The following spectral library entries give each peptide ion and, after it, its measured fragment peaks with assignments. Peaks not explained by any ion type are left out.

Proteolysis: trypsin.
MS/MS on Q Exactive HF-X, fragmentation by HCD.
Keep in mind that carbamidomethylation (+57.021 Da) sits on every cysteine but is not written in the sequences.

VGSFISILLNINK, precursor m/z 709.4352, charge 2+
120.0825;547 [immonium F]
129.1039;518 [a2]
147.1149;212 [y1]
157.0986;343 [b2]
173.1299;207 [IS-CO internal]
201.1259;255 [IS internal]
244.1321;243 [b3]
261.1608;397 [y2]
292.1333;248 [GSF internal]
363.2064;259 [a4]
373.1891;254 [b4-H2O]
391.2024;245 [b4]
488.2874;416 [y4]
601.3732;266 [y5]
714.4599;423 [y6]
827.5432;271 [y7]
914.5773;999 [y8]
Confidence: 0.99

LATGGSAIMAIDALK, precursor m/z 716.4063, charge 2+
104.0546;358 [immonium M]
129.1041;632 [y1-H2O]
147.1148;465 [y1]
157.1357;705 [a2]
185.1309;906 [b2]
446.2683;328 [y4]
761.4327;999 [y7]
874.5179;632 [y8]
945.5550;443 [y9]
1032.5891;291 [y10]
1089.6107;626 [y11]
1146.6340;541 [y12]
1247.6830;388 [y13]
Confidence: 0.99

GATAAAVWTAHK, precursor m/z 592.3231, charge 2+
101.0727;310 [a2]
129.0677;165 [b2]
129.1039;214 [y1-H2O]
145.0990;201 [AT-CO internal]
147.1149;276 [y1]
173.0948;318 [AT internal]
212.1059;566 [b3-H2O]
230.1167;540 [b3]
244.1326;183 [ATA internal]
283.1439;691 [b4-H2O]
284.1760;384 [y2]
301.1559;273 [b4]
354.1815;389 [b5-H2O]
355.2165;204 [y3]
372.1924;237 [b5]
425.2196;251 [b6-H2O]
442.2497;174 [y8(2+)]
456.2621;326 [y4]
642.3439;725 [y5]
741.4134;627 [y6]
812.4518;997 [y7]
883.4901;999 [y8]
954.5284;373 [y9]
Confidence: 0.99